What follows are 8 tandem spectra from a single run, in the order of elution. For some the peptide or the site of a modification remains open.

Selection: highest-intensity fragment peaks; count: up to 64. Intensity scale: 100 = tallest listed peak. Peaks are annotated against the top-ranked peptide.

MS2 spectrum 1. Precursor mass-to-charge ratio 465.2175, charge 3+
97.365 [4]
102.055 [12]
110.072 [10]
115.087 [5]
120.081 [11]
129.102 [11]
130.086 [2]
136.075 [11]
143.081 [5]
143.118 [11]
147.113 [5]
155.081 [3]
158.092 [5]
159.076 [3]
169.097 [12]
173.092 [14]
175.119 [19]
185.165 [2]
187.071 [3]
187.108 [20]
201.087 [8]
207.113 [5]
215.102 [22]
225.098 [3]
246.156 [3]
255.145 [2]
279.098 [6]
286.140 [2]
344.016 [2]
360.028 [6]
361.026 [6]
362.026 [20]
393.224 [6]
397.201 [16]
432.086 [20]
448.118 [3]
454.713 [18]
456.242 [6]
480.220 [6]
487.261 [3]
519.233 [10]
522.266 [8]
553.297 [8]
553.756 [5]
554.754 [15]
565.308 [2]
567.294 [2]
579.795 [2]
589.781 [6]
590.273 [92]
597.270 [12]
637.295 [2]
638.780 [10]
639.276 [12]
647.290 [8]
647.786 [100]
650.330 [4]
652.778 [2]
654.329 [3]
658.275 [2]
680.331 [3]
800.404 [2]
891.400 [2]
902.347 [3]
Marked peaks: Imm-E at 102.055, internal AA-28 at 115.087, Imm-F at 120.081, internal AA at 143.081, y1-17 at 158.092, internal DA-28 at 159.076, internal AE-28 at 173.092, y1 at 175.119, internal DA at 187.071, a2 at 187.108, internal AE at 201.087, b2 at 215.102, y2 at 246.156, b3 at 286.140, y3 at 393.224, y6^2+ at 397.201, y7^2+ at 454.713, y8^2+ at 519.233, y4 at 522.266, y9^2+ at 554.754, y10^2+ at 590.273, y5 at 637.295, y11-18^2+ at 638.780, y11-17^2+ at 639.276, y11^2+ at 647.786, y7-17 at 891.400
Proposed sequence: VDAAEN[Deamidated]RDEFAR
Probability: 0.99
Also possible: none found
Theoretical neutral mass: 1392.6270 Da; Measured neutral mass: 1392.631 Da

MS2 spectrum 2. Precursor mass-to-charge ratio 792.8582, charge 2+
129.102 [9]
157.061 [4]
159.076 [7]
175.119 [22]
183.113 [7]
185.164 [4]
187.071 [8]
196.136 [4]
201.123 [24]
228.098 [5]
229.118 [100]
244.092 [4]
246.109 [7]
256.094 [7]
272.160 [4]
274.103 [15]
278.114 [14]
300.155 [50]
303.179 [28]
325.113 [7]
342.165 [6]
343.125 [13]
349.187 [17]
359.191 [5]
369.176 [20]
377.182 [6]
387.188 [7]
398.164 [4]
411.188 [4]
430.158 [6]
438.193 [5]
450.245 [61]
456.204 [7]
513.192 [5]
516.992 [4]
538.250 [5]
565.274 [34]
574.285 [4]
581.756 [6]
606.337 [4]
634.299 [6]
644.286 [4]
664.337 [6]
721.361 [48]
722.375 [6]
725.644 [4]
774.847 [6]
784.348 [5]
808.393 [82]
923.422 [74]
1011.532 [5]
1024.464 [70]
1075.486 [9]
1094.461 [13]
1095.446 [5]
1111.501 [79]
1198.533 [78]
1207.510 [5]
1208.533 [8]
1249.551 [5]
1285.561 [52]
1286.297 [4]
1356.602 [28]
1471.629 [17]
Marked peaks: internal AS at 159.076, y1 at 175.119, internal DA at 187.071, a2 at 201.123, internal ASS-18 at 228.098, b2 at 229.118, internal ASS at 246.109, internal DAS-18 at 256.094, a3 at 272.160, internal DAS at 274.103, b3 at 300.155, y3 at 303.179, a4 at 359.191, b4-18 at 369.176, b4 at 387.188, y4 at 450.245, b5-18 at 456.204, y5 at 565.274, b7-18 at 644.286, y6 at 664.337, y7 at 721.361, p-17^2+ at 784.348, y8 at 808.393, y9 at 923.422, y10 at 1024.464, y11 at 1111.501, y12 at 1198.533, y13 at 1285.561, y14 at 1356.602, y15 at 1471.629
Proposed sequence: IDASSSTDSGVDFGAR
Probability: 0.99
Also possible: none found
Theoretical neutral mass: 1583.7063 Da; Measured neutral mass: 1583.702 Da

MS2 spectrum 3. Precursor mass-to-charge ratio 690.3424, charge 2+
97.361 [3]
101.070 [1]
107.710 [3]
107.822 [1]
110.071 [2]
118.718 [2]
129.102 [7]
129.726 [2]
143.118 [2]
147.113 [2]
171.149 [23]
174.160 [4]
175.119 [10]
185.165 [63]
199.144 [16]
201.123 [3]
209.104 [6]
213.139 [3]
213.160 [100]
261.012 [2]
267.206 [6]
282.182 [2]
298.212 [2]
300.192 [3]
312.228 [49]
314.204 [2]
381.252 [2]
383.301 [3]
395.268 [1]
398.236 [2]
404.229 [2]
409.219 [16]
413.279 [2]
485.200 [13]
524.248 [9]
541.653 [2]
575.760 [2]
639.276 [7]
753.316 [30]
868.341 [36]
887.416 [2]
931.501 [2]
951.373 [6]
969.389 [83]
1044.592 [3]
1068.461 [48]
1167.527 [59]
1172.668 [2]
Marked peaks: internal VV-28 at 171.149, y1 at 175.119, a2 at 185.165, internal VV at 199.144, internal VT at 201.123, b2 at 213.160, internal VVT-18 at 282.182, internal VVV at 298.212, internal VVT at 300.192, b3 at 312.228, y3 at 409.219, y8^2+ at 485.200, y4 at 524.248, y5 at 639.276, y6 at 753.316, y7 at 868.341, y8-18 at 951.373, y8 at 969.389, y9 at 1068.461, y10 at 1167.527
Proposed sequence: IVVVTN[Deamidated]NDDAYR
Probability: 0.98
Also possible: none found
Theoretical neutral mass: 1378.6729 Da; Measured neutral mass: 1378.670 Da

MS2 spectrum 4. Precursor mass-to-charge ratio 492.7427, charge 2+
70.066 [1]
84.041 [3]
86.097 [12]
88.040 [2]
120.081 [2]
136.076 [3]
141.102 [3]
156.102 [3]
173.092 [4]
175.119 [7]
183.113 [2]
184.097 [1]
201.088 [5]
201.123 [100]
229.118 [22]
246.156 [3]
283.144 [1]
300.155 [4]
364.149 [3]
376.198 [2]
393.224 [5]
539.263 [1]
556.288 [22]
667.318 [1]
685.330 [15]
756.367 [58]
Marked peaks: Imm-L/I at 86.097, a1 at 88.040, Imm-F at 120.081, Imm-Y at 136.076, internal AE-28 at 173.092, y1 at 175.119, internal AE at 201.088, a2 at 201.123, b2 at 229.118, y2 at 246.156, b3 at 300.155, internal AEY at 364.149, y3-17 at 376.198, y3 at 393.224, y4-17 at 539.263, y4 at 556.288, y5-18 at 667.318, y5 at 685.330, y6 at 756.367
Proposed sequence: DIAEYFAR
Probability: 0.99
Also possible: none found
Theoretical neutral mass: 983.4712 Da; Measured neutral mass: 983.471 Da

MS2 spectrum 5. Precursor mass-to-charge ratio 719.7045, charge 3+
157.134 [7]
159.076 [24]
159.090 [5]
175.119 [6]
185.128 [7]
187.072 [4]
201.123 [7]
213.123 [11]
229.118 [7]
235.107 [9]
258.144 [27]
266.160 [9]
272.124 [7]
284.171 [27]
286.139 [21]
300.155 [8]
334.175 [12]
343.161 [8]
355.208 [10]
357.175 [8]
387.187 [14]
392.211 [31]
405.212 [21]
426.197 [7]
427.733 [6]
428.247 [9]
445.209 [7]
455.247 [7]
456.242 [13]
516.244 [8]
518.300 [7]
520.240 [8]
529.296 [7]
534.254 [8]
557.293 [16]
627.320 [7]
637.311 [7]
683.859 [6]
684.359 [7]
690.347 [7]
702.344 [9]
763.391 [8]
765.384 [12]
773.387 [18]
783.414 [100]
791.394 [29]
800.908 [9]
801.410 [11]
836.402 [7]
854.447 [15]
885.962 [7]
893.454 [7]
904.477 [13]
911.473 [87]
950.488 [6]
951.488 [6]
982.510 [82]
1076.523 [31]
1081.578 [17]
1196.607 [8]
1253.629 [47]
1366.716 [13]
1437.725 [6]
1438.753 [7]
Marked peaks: internal AI-28 at 157.134, b2 at 159.076, Imm-W at 159.090, internal AI at 185.128, internal EG at 187.072, internal VE-28 at 201.123, internal VE at 229.118, internal YA at 235.107, b3 at 258.144, y2-18 at 266.160, internal GDV at 272.124, y2 at 284.171, internal GVE at 286.139, internal EGL at 300.155, internal GLY at 334.175, internal GVEG at 343.161, y3 at 355.208, internal AIGD at 357.175, b4 at 387.187, y6^2+ at 392.211, internal GLYA at 405.212, b5-18 at 426.197, y7^2+ at 427.733, y8^2+ at 456.242, a6 at 529.296, b6 at 557.293, y12^2+ at 627.320, internal PW[Dioxidation]LAH at 637.311, y13^2+ at 683.859, y13^2+ iso1 at 684.359, b7-18 at 702.344, b8-18 at 773.387, y6 at 783.414, b8 at 791.394, y15^2+ at 800.908, y15^2+ iso1 at 801.410, y7 at 854.447, y17^2+ at 885.962, b9 at 904.477, y8 at 911.473, y18^2+ at 950.488, y9 at 982.510, b11 at 1076.523, y10 at 1081.578, y11 at 1196.607, y12 at 1253.629, y13 at 1366.716
Proposed sequence: TGVEGLYAIGDVAGAPW[Dioxidation]LAHK
Probability: 0.85
Also possible: none found
Theoretical neutral mass: 2156.0902 Da; Measured neutral mass: 2156.092 Da

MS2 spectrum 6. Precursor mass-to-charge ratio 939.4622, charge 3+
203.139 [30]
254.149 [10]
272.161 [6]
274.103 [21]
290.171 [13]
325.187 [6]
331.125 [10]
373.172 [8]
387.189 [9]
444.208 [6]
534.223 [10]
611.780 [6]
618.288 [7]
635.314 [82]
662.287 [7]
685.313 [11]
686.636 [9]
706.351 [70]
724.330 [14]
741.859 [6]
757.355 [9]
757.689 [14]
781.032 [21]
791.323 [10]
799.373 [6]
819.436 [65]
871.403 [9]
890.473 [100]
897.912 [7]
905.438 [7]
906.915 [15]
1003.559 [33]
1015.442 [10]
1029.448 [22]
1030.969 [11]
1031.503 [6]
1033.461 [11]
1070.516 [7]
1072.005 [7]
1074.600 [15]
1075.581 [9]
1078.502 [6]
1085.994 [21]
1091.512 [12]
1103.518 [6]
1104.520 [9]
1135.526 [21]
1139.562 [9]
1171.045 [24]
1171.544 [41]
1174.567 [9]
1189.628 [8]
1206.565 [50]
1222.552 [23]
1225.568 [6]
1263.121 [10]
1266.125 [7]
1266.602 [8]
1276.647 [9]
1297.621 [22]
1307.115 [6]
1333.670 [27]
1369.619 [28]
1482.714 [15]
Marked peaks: internal SDA at 274.103, internal GSDA at 331.125, internal LGSD at 373.172, internal SDAI at 387.189, b13^2+ at 611.780, y5-17 at 618.288, y5 at 635.314, b14^2+ at 685.313, y6 at 706.351, b15^2+ at 741.859, y7 at 819.436, b18^2+ at 871.403, y8 at 890.473, b19-18^2+ at 897.912, b19^2+ at 906.915, y9 at 1003.559, y10 at 1074.600, b12 at 1091.512, b24^2+ at 1139.562, y11 at 1189.628, b13 at 1222.552, y12 at 1276.647, y13 at 1333.670, b14 at 1369.619, b15 at 1482.714
Proposed sequence: GSPLAVGHGEGEMFLGSDAIALAPFTDR via the M+1 peak
Probability: 0.99
Also possible: none found
Theoretical neutral mass: 2814.3647 Da; Measured neutral mass: 2815.365 Da (M+1 peak)

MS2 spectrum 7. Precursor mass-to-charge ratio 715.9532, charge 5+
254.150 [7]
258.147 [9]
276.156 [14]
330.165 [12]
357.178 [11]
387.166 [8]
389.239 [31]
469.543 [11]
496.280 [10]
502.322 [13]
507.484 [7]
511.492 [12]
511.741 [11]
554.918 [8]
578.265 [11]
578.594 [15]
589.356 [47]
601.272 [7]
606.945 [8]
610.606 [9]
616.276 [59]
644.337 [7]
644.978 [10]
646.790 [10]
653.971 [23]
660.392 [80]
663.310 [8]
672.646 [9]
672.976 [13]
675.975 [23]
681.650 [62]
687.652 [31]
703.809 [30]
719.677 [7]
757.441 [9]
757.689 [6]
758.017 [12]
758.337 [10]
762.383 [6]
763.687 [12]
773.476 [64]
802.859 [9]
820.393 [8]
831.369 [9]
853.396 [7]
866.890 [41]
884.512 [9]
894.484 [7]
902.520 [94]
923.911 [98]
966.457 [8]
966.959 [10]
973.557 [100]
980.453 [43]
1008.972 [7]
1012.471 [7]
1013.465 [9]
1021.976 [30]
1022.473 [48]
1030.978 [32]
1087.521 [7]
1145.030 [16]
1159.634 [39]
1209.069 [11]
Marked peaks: y2-18 at 258.147, y2 at 276.156, internal TLD at 330.165, internal LDQ at 357.178, internal WAE at 387.166, y3 at 389.239, b13^3+ at 469.543, y4 at 502.322, b11^2+ at 578.265, y5 at 589.356, b18^3+ at 616.276, b12^2+ at 646.790, b19^3+ at 653.971, y6 at 660.392, b20^3+ at 687.652, b13^2+ at 703.809, b22^3+ at 763.687, y7 at 773.476, b15^2+ at 802.859, b16^2+ at 831.369, b17^2+ at 866.890, y8-18 at 884.512, y8 at 902.520, b18^2+ at 923.911, y9 at 973.557, b19^2+ at 980.453, b20-18^2+ at 1021.976, b20-18^2+ iso1 at 1022.473, b20^2+ at 1030.978, b21^2+ at 1087.521, b22^2+ at 1145.030, y10 at 1159.634, b23^2+ at 1209.069
Proposed sequence: KGD[-18.0106]M[+15.9949]VLLHGCCHNPTGANLTLDQWAEIASILEK
Probability: 0.35
Also possible: none found
Measured neutral mass: 3574.730 Da

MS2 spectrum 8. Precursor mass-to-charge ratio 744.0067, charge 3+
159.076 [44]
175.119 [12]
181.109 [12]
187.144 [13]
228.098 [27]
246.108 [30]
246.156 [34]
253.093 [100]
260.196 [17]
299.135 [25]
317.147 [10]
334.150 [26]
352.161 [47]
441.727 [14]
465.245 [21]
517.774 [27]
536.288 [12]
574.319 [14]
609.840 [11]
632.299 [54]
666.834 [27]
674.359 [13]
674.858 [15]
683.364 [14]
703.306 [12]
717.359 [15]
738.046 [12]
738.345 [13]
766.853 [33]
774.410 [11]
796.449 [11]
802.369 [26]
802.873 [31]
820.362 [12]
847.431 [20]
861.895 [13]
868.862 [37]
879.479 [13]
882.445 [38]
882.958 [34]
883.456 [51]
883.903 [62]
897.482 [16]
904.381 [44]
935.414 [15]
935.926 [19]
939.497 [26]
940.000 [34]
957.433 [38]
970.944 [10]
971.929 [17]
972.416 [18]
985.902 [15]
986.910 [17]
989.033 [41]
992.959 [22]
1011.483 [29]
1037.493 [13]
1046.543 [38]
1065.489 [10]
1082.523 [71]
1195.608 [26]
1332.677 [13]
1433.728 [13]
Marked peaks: b2 at 159.076, b3-18 at 228.098, b3 at 246.108, y2 at 260.196, b4-18 at 299.135, b4 at 317.147, p-17^3+ at 738.345, y14^2+ at 766.853, y15^2+ at 802.369, y15^2+ iso1 at 802.873, y16^2+ at 883.903, y17^2+ at 957.433, y18^2+ at 992.959
Proposed sequence: TGSAFYAPATSAIEMAEAYLK and a calcium ion in place of two protons (+37.947 Da), position not fixed by the fragments
Probability: 0.40
Also possible: none found
Measured neutral mass: 2228.998 Da

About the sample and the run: The sample comes from Paracoccus denitrificans SD1. Sample conditions: material: cells. Proteolysis: trypsin. How were the spectra acquired? On Orbitrap Exploris 480, using HCD.